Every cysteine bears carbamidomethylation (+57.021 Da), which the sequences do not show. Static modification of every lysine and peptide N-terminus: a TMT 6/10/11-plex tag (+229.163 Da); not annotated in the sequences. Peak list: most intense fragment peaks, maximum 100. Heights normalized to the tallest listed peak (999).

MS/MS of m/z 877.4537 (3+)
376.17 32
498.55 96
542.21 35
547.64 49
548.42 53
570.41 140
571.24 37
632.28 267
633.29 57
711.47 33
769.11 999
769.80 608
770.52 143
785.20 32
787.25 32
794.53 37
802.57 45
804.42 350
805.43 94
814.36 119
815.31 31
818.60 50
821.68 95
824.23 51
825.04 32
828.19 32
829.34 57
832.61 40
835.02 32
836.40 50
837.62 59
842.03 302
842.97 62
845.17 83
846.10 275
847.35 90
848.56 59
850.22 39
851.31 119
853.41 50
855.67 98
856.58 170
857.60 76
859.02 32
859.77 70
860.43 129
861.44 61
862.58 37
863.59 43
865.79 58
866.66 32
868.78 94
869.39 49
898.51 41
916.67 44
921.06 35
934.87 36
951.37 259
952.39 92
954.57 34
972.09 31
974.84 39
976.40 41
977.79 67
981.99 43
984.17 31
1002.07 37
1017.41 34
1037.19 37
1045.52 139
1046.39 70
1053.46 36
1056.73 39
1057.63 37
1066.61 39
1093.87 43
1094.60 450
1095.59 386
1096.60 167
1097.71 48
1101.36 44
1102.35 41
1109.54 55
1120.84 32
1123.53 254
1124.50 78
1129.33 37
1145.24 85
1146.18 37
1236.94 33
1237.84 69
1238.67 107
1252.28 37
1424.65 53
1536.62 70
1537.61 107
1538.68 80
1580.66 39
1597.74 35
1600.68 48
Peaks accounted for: -
Interpretation: none found
Precursor neutral mass: 2629.339 Da

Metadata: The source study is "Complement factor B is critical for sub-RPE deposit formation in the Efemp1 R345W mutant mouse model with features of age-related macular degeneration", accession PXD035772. Sampled organism(s): Mus musculus. The study tests whether alternative complement pathway factor B (Cfb) is needed for sub-RPE deposit formation in Efemp1 R345W knock-in mice, a model with features of age-related macular degeneration. Eye proteomes from aged mice of different genotypes were compared by TMT11 multiplexed quantitative proteomics. All runs are fractions of one pooled labelled sample. Proteolytic enzyme: trypsin. The instrument in this experiment was Orbitrap Fusion Lumos; ions were fragmented by CID. Fragments were measured at unit resolution, so match them within 0.5 m/z.